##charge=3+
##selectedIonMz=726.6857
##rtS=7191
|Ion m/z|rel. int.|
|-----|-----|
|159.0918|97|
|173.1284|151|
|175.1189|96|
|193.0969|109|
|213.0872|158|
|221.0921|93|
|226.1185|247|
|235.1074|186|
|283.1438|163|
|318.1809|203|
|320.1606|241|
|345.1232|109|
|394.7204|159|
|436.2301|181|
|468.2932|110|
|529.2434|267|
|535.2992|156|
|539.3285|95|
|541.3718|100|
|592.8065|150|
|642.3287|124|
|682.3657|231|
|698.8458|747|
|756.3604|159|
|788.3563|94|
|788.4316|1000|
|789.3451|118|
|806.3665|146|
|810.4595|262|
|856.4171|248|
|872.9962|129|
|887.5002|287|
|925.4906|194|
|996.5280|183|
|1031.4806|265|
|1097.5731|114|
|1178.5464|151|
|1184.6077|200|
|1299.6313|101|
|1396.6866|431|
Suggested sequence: VGYFSLDPDSTADKFVFNR - 0.99
Cleavages seen: 14 of 18; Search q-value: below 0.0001; Order not shown by the fragments: V1-Y3, S5-L6, F17-N18
Ion assignments: [(175.1189, "y1+"), (193.0969, "internal-GY-CO"), (213.0872, "internal-DP"), (221.0921, "internal-GY"), (235.1074, "internal-FS"), (320.1606, "b3+"), (436.2301, "y3+"), (535.2992, "y4+"), (592.8065, "y10++"), (682.3657, "y5+"), (698.8458, "y12++"), (756.3604, "y13++"), (810.4595, "y6+"), (856.4171, "y15++"), (925.4906, "y7+"), (996.5280, "y8+"), (1031.4806, "y18-NH3++"), (1097.5731, "y9+"), (1184.6077, "y10+"), (1299.6313, "y11+"), (1396.6866, "y12+")]
Apparently also in the isolation window: LGYAGNTEPQFIVPSC[Carbamidomethyl]IAIK [z=3] - y7+ 788.4316, b8+ 806.3665, y8+ 887.5002, b11+ 1178.5464

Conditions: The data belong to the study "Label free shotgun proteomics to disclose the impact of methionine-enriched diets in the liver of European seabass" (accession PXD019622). Derived from Dicentrarchus labrax. Sample conditions: material: liver; time: 85 days of feeding. Enzyme used for proteolysis: trypsin. Analysis was carried out on Q Exactive.